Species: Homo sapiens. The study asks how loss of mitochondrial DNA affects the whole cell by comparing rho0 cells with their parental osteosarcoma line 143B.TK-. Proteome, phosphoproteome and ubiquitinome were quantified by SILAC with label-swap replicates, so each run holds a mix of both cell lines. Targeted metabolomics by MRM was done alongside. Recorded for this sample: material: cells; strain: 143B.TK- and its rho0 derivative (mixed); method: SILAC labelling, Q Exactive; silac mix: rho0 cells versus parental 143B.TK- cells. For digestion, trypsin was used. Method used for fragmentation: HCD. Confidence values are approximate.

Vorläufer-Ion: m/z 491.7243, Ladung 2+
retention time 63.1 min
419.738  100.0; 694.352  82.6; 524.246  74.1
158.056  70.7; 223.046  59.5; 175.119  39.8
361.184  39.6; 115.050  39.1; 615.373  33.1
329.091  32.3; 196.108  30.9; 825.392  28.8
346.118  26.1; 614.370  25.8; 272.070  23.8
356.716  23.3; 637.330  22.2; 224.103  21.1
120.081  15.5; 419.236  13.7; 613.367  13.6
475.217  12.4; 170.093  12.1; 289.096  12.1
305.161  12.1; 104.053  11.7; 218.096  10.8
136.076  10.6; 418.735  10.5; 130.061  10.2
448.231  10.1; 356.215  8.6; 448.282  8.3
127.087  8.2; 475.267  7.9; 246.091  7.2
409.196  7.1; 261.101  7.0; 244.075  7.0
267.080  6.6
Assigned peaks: {"y1 +R": 175.12, "y3 +GE": 361.18, "y4 +Y": 524.25, "y5 +L": 637.33, "y6 +G": 694.35, "y7 +M": 825.39, "b1 +[+43.0058]-N": 158.06, "b2 +M": 289.10, "b3 +G": 346.12, "b2-NH3": 272.07, "b3-NH3": 329.09, "a1": 130.06, "a2": 261.10, "Imm-M": 104.05, "Imm-Y": 136.08}
Peptide candidates:
1. [+43.0058]-NMGLYGER	99%
Monoisotopic mass: 981.4338 Da
Precursor mass error: +0.2 ppm
Matched intensity: 49%
Species: Homo sapiens
Measured neutral mass: 981.434 Da
Residues whose order the peaks leave open: G6-E7